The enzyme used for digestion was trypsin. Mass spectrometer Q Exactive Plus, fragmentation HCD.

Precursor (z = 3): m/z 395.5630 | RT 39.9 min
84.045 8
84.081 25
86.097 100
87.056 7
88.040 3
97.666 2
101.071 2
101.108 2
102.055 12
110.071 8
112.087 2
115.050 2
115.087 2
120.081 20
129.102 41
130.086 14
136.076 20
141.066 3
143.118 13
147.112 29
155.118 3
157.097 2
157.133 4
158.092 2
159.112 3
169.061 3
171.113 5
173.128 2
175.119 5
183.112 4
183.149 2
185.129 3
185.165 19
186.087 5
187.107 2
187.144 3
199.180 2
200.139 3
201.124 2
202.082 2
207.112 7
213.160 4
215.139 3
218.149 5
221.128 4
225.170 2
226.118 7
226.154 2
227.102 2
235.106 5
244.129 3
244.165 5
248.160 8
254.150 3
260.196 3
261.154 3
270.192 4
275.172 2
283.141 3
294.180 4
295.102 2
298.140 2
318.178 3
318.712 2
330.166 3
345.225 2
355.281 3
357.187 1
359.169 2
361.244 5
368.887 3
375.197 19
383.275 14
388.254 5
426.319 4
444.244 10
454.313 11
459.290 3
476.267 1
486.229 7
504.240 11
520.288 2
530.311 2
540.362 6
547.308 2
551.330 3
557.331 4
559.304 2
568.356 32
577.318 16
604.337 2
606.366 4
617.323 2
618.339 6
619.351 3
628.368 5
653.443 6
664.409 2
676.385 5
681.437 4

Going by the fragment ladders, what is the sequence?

The neutral mass calculated from the precursor m/z 395.5630 and charge 3+ is 1183.667 Da.

Here is the y series, read from the C-terminus and starting from water plus a proton (19.018):
y1 147.112: +128.094 = K
y2 261.154: +114.042 = N
y3 318.178: +57.024 = G
y4 375.197: +57.019 = G
y5 504.240: +129.043 = E
y6 617.323: +113.083 = L/I
Subtract the last y ion from the whole peptide (MH+): 567.35 = a gap of unknown composition

b series, N-terminal residue first, counted from a proton (1.007):
b2 270.192: +269.185 = a gap consistent with L/I + R
b3 383.275: +113.083 = L/I
b4 454.313: +71.038 = A
b5 568.356: +114.043 = N
b6 681.437: +113.081 = L/I

From these steps alone: [269.185 Da]LANLEGGNK. I and L are not distinguished.

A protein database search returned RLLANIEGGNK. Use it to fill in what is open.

269.185 Da is RL, whose residues add up to 269.185.
Peptide mass: 1183.667 Da (calculated).

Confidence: near certain
Fragment assignments:
imm(E-H2O)	84.045
imm(K-NH3)	84.081
imm(L/I)	86.097
imm(N)	87.056
imm(K)	101.108
imm(E)	102.055
imm(R-NH3)	112.087
y1-H2O	129.102
y1-NH3	130.086
y1	147.112
y2-NH3	244.129
y2	261.154
b2	270.192
y3	318.178
a3	355.281
y4-H2O	357.187
y4	375.197
b3	383.275
a4	426.319
b4	454.313
y5-H2O	486.229
y5	504.240
a5	540.362
b5-NH3	551.330
b5	568.356
y6	617.323
a6	653.443
b6-NH3	664.409
b6	681.437